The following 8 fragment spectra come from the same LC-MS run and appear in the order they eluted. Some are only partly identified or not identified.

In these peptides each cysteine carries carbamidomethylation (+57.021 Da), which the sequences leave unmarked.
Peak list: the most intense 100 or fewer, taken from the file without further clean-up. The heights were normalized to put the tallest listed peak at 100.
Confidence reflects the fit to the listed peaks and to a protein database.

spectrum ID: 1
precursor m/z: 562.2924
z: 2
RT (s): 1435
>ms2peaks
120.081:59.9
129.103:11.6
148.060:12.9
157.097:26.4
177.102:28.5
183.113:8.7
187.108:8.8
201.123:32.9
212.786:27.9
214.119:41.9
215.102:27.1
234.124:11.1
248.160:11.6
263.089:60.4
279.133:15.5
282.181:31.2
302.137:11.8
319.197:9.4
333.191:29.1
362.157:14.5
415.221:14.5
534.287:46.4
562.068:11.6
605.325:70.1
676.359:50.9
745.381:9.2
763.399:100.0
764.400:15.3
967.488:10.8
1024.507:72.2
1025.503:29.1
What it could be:
* VGGFSAAGGTATK [near certain]
Share of listed intensity explained: 62% | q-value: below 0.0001 | Residues whose order the peaks leave open: G8-T10, T12-K13
Ions assigned:
- imm F, 120.081
- a2, 129.103
- b2, 157.097
- b3, 214.119
- y2, 248.160
- y3, 319.197
- y6, 534.287
- y7, 605.325
- y8, 676.359
- y9-H2O, 745.381
- y9, 763.399
- y9+i, 764.400
- y11, 967.488
- y12, 1024.507
- y12+i, 1025.503

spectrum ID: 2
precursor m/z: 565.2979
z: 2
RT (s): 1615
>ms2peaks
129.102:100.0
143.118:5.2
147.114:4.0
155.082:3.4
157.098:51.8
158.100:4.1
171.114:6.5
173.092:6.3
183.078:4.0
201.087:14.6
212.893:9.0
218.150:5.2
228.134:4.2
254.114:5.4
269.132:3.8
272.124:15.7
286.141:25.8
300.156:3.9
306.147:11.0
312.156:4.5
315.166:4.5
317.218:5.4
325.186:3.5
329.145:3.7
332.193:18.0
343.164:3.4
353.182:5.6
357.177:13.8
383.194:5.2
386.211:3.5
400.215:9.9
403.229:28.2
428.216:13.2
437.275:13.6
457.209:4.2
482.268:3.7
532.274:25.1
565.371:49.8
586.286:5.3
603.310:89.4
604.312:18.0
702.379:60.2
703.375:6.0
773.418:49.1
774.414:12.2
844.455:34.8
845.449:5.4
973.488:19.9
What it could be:
* GVEAAVAEANAK [near certain]
Share of listed intensity explained: 79% | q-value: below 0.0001 | Residues whose order the peaks leave open: G1-V2
Ions assigned:
- a2, 129.102
- internal-AV-CO, 143.118
- y1, 147.114
- b2, 157.098
- b2+i, 158.100
- internal-AV, 171.114
- internal-EA-CO, 173.092
- internal-EA-H2O, 183.078
- internal-EA, 201.087
- y2, 218.150
- internal-EAA-H2O, 254.114
- internal-EAA, 272.124
- b3, 286.141
- internal-VEA, 300.156
- y3-NH3, 315.166
- y3, 332.193
- b4, 357.177
- y4, 403.229
- b5, 428.216
- y5, 532.274
- y6-NH3, 586.286
- y6, 603.310
- y6+i, 604.312
- y7, 702.379
- y8, 773.418
- y9, 844.455
- y10, 973.488

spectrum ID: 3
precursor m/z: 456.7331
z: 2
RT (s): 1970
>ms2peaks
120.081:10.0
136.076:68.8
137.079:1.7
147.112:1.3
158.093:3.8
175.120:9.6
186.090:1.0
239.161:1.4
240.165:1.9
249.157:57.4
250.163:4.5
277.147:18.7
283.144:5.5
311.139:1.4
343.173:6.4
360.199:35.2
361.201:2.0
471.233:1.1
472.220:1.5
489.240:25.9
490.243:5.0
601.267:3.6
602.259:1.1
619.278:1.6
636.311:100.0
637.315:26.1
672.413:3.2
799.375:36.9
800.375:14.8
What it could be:
* IYFEGGAR [near certain]
Share of listed intensity explained: 93% | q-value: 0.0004 | Residues whose order the peaks leave open: G5-A7
Ions assigned:
- imm F, 120.081
- imm Y, 136.076
- imm Y+i, 137.079
- y1-NH3, 158.093
- y1, 175.120
- a2, 249.157
- a2+i, 250.163
- internal-YF-CO, 283.144
- internal-YF, 311.139
- y4-NH3, 343.173
- y4, 360.199
- y4+i, 361.201
- y5-H2O, 471.233
- y5-NH3, 472.220
- y5, 489.240
- y5+i, 490.243
- y6-NH3, 619.278
- y6, 636.311
- y6+i, 637.315
- y7, 799.375
- y7+i, 800.375

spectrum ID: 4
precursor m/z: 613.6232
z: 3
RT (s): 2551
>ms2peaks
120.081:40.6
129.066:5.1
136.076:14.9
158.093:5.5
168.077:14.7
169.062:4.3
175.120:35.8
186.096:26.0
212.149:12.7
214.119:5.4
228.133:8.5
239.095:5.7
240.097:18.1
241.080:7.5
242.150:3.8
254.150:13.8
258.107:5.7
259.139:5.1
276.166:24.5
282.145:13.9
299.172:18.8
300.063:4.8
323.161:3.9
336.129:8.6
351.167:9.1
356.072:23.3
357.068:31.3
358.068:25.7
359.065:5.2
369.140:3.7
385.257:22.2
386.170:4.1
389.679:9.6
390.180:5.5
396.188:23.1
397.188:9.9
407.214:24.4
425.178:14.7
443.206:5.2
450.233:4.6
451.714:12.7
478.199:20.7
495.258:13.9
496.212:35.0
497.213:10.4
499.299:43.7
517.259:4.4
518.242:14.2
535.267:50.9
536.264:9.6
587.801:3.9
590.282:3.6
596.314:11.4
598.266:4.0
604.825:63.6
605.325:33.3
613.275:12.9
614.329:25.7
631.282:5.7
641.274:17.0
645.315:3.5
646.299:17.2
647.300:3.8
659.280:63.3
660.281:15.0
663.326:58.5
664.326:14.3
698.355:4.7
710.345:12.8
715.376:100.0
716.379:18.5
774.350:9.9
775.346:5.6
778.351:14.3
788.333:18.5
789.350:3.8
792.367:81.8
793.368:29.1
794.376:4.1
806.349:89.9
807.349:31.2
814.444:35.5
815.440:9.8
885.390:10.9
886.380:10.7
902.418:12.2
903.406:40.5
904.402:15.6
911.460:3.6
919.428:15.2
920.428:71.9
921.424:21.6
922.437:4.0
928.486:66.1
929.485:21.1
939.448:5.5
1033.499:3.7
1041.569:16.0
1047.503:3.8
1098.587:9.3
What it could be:
* ESHAAYFLQEQQMTR [near certain]
Share of listed intensity explained: 55% | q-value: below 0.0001 | Residues whose order the peaks leave open: E1-A4
Ions assigned:
- imm F, 120.081
- imm Y, 136.076
- y1-NH3, 158.093
- y1, 175.120
- internal-QE-H2O, 240.097
- internal-LQ, 242.150
- internal-QE, 258.107
- y2-NH3, 259.139
- y2, 276.166
- y5-H2O(2+), 323.161
- b3-H2O, 336.129
- internal-QEQ, 386.170
- y3, 407.214
- b4, 425.178
- internal-HAAY, 443.206
- y7-H2O(2+), 451.714
- b5-H2O, 478.199
- internal-AYFL, 495.258
- b5, 496.212
- b5+i, 497.213
- y8(2+), 517.259
- y4-NH3, 518.242
- y4, 535.267
- a6, 631.282
- b6-H2O, 641.274
- y5-H2O, 645.315
- y5-NH3, 646.299
- y5-NH3+i, 647.300
- b6, 659.280
- b6+i, 660.281
- y5, 663.326
- y5+i, 664.326
- y6-H2O, 774.350
- a7, 778.351
- b7-H2O, 788.333
- y6, 792.367
- y6+i, 793.368
- y6+2i, 794.376
- b7, 806.349
- b7+i, 807.349
- y7-H2O, 902.418
- y7-NH3, 903.406
- y7-NH3+i, 904.402
- b8, 919.428
- y7, 920.428
- y7+i, 921.424
- y8, 1033.499
- b9, 1047.503

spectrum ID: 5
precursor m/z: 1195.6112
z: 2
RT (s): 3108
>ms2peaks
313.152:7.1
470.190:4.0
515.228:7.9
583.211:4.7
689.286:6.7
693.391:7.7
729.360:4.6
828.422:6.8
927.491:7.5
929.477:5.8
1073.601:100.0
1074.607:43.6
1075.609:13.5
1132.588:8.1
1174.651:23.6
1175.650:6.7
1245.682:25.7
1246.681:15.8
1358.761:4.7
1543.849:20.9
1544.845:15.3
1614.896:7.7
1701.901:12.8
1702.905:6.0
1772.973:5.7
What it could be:
* SSPTNMASAGGAIATPPSVGGAYVVK [very likely]
Share of listed intensity explained: 90% | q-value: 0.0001 | Residues whose order the peaks leave open: S1-M6, G10-A12, P16-V19, G20-K26
Ions assigned:
- internal-PTN, 313.152
- b5-NH3, 470.190
- internal-PTNMA, 515.228
- b7, 689.286
- y7, 693.391
- y11, 1073.601
- y11+i, 1074.607
- y11+2i, 1075.609
- y12, 1174.651
- y12+i, 1175.650
- y13, 1245.682
- y13+i, 1246.681
- y14, 1358.761
- y17, 1543.849
- y17+i, 1544.845
- y18, 1614.896
- y19, 1701.901
- y19+i, 1702.905
- y20, 1772.973

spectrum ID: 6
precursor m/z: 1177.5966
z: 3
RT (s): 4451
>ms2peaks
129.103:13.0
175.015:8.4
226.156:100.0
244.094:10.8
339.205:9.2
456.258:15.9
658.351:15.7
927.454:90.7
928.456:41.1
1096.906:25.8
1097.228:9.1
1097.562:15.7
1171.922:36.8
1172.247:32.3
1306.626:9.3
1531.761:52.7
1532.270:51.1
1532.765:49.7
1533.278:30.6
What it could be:
* ENPKPLQILGETIQSFGQGAGMHGIPGDTTPPSR [toss-up]
Ions assigned:
- internal-PK, 226.156
- b2, 244.094
- internal-PLQ, 339.205
- y4, 456.258
- y6, 658.351
- y9, 927.454
- y9+i, 928.456
- precursor-NH3(3+), 1171.922
- precursor-NH3(3+)+i, 1172.247
- y30(2+), 1531.761
- y30(2+)+i, 1532.270
- y30(2+)+2i, 1532.765
- y30(2+)+3i, 1533.278

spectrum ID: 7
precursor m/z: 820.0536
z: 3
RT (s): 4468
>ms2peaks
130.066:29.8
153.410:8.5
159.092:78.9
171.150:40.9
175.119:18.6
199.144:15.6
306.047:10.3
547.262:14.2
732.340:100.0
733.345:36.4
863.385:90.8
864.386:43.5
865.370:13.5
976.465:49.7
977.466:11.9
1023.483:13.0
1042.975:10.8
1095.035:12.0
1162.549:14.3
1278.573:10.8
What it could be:
* VVEPGHQFEWSWLMGQWADR [very likely]
Share of listed intensity explained: 86% | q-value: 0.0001 | Residues whose order the peaks leave open: E3-E9, W10-S11, G15-Q16, W17-D19
Ions assigned:
- imm W, 159.092
- a2, 171.150
- y1, 175.119
- b2, 199.144
- y4, 547.262
- y6, 732.340
- y6+i, 733.345
- y7, 863.385
- y7+i, 864.386
- y8, 976.465
- y8+i, 977.466
- b9, 1023.483
- y9, 1162.549
- b11-H2O, 1278.573

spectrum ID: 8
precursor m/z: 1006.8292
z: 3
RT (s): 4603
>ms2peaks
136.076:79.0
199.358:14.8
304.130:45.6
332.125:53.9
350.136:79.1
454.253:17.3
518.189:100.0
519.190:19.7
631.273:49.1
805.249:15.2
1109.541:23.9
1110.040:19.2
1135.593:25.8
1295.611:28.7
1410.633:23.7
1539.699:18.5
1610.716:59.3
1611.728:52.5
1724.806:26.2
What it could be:
* (-17.03)-QGYEGLAVNPVALIAEDCPDQDLIAHAR [very likely]
Share of listed intensity explained: 93% | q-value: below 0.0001 | Residues whose order the peaks leave open: Q1-Y3, E4-G5, A7-V8, N9-I14, P19-I24, A25-R28
Ions assigned:
- imm Y, 136.076
- a3, 304.130
- b3, 332.125
- internal-GYE, 350.136
- y4, 454.253
- b5, 518.189
- b5+i, 519.190
- b6, 631.273
- y20(2+), 1109.541
- y20(2+)+i, 1110.040
- y10, 1135.593
- y11, 1295.611
- y12, 1410.633
- y13, 1539.699
- y14, 1610.716
- y14+i, 1611.728

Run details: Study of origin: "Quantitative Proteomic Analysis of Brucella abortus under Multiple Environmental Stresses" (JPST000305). Sample from Brucella abortus. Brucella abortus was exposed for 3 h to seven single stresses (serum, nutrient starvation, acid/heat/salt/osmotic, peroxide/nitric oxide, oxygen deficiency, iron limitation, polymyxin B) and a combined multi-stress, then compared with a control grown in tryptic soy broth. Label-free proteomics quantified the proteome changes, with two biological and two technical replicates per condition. Recorded for this sample: strain: 104-M; material: cells. Peptides were generated by digestion with trypsin. Spectra were acquired on Q Exactive.